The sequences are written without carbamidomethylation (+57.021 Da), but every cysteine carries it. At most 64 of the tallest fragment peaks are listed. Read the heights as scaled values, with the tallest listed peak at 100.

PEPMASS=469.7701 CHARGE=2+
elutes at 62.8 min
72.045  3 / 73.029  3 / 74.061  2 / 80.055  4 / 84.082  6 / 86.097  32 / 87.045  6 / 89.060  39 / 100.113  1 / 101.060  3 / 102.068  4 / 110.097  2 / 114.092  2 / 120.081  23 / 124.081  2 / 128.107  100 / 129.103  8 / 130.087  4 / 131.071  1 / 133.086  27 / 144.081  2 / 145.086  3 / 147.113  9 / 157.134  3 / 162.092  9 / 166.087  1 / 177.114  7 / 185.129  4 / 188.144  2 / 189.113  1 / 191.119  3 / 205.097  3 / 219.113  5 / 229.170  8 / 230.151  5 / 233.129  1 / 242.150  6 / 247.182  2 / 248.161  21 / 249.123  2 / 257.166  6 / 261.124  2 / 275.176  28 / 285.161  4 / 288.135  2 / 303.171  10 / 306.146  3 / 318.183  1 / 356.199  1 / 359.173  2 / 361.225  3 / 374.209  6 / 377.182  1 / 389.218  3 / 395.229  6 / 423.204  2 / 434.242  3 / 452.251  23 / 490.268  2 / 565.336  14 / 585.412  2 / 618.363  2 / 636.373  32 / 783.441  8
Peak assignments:
y1 147.113
y2 248.161
y3 395.229
y4 452.251
y5 565.336
y6 636.373
y7 783.441
b2 303.171
b3 374.209
y1-H2O 129.103
y1-NH3 130.087
y2-H2O 230.151
y4-H2O 434.242
y6-H2O 618.363
b2-H2O 285.161
b3-H2O 356.199
a1 128.107
a2 275.176
internal AI-CO 157.134
internal AI 185.129
internal FA-CO 191.119
internal GF 205.097
internal FA 219.113
internal AIG 242.150
internal FT 249.123
internal GFT-H2O 288.135
internal GFT 306.146
internal IGF 318.183
internal FAIG 389.218
T immonium 74.061
K-NH3 immonium 84.082
L/I immonium 86.097
F immonium 120.081
Best match: [Acetyl]-LFAIGFTK
Confidence in the match: strong, 85%
Elemental formula: C47H71N9O11
Calculated mass: 937.5273 Da
Error: -1.8 ppm
Share of listed intensity explained: 72%
Backbone bonds with an ion: 7 of 7
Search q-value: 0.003
From protein: Small ribosomal subunit protein eS1 (RPS1, A0A2H3HJP7)
Measured neutral mass: 937.526 Da
Residues whose order the peaks leave open: none

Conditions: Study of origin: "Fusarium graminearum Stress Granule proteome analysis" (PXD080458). Source organism: Fusarium graminearum. Sample details: extract: stress granule-enriched fraction. The proteins were cleaved with trypsin. The spectra were recorded on Q Exactive.